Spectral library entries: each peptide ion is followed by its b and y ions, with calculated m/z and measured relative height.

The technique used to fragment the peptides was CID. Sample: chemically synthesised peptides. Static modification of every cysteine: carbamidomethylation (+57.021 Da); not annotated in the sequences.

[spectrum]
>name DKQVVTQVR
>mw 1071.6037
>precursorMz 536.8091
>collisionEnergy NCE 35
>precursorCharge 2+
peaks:
175.119 (4) "y1"
244.129 (22) "b2"
274.187 (5) "y2"
336.190 (2) "b6 2+"
372.188 (27) "b3"
402.246 (11) "y3"
415.248 (2) "y7 2+"
471.256 (31) "b4"
479.296 (58) "y8 2+"
503.294 (61) "y4"
570.325 (18) "b5"
602.362 (90) "y5"
671.372 (4) "b6"
701.430 (100) "y6"
799.431 (3) "b7"
829.489 (91) "y7"
898.499 (5) "b8"

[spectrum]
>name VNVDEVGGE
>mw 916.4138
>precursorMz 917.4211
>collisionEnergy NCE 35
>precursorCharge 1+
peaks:
313.187 (2) "b3"
361.172 (4) "y4"
428.214 (4) "b4"
490.214 (6) "y5"
557.257 (45) "b5"
605.241 (10) "y6"
656.325 (100) "b6"
704.310 (15) "y7"
713.346 (39) "b7"
770.368 (42) "b8"
818.353 (2) "y8"

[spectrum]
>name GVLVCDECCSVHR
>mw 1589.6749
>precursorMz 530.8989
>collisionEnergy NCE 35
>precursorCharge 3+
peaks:
157.097 (3) "b2"
270.181 (15) "b3"
369.250 (8) "b4"
474.195 (3) "y7 2+"
611.724 (93) "y9 2+"
661.258 (66) "y10 2+"
717.800 (100) "y11 2+"

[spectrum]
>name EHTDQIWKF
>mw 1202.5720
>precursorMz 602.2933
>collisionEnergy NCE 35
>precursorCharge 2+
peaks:
267.109 (4) "b2"
294.181 (8) "y2"
418.719 (1) "y6 2+"
480.261 (5) "y3"
483.183 (2) "b4"
519.754 (16) "b8 2+"
537.772 (5) "y8 2+"
593.345 (100) "y4"
721.403 (3) "y5"
724.326 (5) "b6"
836.430 (3) "y6"
910.405 (11) "b7"
937.478 (9) "y7"
1038.500 (2) "b8"

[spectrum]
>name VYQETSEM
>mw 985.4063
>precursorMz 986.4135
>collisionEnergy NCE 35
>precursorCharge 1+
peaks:
366.133 (1) "y3"
391.198 (5) "b3"
467.181 (2) "y4"
520.240 (17) "b4"
596.223 (8) "y5"
621.288 (27) "b5"
708.320 (27) "b6"
724.282 (22) "y6"
837.362 (100) "b7"
887.345 (2) "y7"

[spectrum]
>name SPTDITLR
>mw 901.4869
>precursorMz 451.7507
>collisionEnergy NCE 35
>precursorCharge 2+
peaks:
175.119 (25) "y1"
185.092 (39) "b2"
286.140 (8) "b3"
288.203 (83) "y2"
309.184 (11) "y5 2+"
359.708 (28) "y6 2+"
389.251 (53) "y3"
401.167 (31) "b4"
408.235 (100) "y7 2+"
502.335 (56) "y4"
514.251 (17) "b5"
615.298 (6) "b6"
617.362 (53) "y5"
718.409 (72) "y6"
728.383 (8) "b7"
815.462 (8) "y7"

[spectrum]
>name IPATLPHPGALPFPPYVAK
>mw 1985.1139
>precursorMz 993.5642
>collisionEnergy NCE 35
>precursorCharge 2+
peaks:
317.218 (2) "y3"
383.229 (6) "b4"
478.272 (6) "b10 2+"
480.282 (1) "y4"
496.313 (11) "b5"
577.334 (4) "y5"
628.856 (2) "y12 2+"
656.874 (7) "b13 2+"
674.387 (43) "y6"
697.385 (3) "y13 2+"
730.425 (21) "b7"
745.911 (41) "y14 2+"
802.453 (10) "y15 2+"
821.456 (5) "y7"
827.477 (2) "b8"
835.459 (6) "b16 2+"
852.977 (44) "y16 2+"
884.499 (10) "b9"
888.496 (32) "y17 2+"
918.508 (37) "y8"
920.511 (16) "b18 2+"
937.022 (31) "y18 2+"
955.536 (11) "b10"
1031.592 (9) "y9"
1068.620 (28) "b11"
1102.630 (3) "y10"
1159.651 (4) "y11"
1165.673 (1) "b12"
1256.704 (75) "y12"
1312.741 (46) "b13"
1393.763 (5) "y13"
1409.794 (5) "b14"
1490.815 (100) "y14"
1603.900 (3) "y15"
1669.910 (4) "b16"
1704.947 (3) "y16"
1768.979 (3) "b17"
1775.984 (2) "y17"

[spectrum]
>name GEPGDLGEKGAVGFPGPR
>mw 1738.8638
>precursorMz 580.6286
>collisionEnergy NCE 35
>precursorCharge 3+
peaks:
187.071 (4) "b2"
426.246 (19) "y4"
506.241 (11) "b11 2+"
555.775 (26) "b12 2+"
569.257 (7) "b6"
573.314 (7) "y5"
630.336 (26) "y6"
642.857 (4) "y13 2+"
657.820 (19) "b14 2+"
729.404 (7) "y7"
777.407 (100) "y16 2+"

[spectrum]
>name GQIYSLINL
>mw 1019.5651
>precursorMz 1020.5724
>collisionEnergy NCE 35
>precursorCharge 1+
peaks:
462.235 (3) "b4"
472.313 (2) "y4"
549.267 (4) "b5"
559.345 (5) "y5"
662.351 (39) "b6"
722.408 (13) "y6"
775.435 (100) "b7"
835.492 (5) "y7"
889.478 (36) "b8"
963.551 (4) "y8"

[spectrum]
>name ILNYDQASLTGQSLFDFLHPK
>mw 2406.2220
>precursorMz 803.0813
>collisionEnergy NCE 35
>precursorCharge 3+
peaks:
244.166 (1) "y2"
341.218 (3) "b3"
381.224 (2) "y3"
504.282 (2) "b4"
552.298 (1) "y9 2+"
616.327 (1) "y10 2+"
619.309 (2) "b5"
641.377 (2) "y5"
644.838 (4) "y11 2+"
695.362 (2) "y12 2+"
747.367 (2) "b6"
751.904 (2) "y13 2+"
756.404 (2) "y6"
795.420 (3) "y14 2+"
830.938 (10) "y15 2+"
894.968 (11) "y16 2+"
903.472 (4) "y7"
905.436 (2) "b8"
952.481 (31) "y17 2+"
1016.556 (2) "y8"
1018.520 (2) "b9"
1034.013 (27) "y18 2+"
1082.539 (11) "b19 2+"
1091.034 (100) "y19 2+"
1103.588 (2) "y9"
1147.576 (9) "y20 2+"
1288.668 (1) "y11"

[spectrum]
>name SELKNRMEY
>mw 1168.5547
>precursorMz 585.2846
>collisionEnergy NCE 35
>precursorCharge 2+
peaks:
182.081 (2) "y1"
217.082 (15) "b2"
330.166 (5) "b3"
364.706 (4) "b6 2+"
420.705 (10) "y6 2+"
430.226 (4) "b7 2+"
442.164 (2) "y3"
477.247 (100) "y7 2+"
494.748 (35) "b8 2+"
541.769 (2) "y8 2+"
572.304 (2) "b5"
598.265 (7) "y4"
712.308 (52) "y5"
728.405 (5) "b6"
840.403 (24) "y6"
859.445 (6) "b7"
953.487 (12) "y7"
988.488 (4) "b8"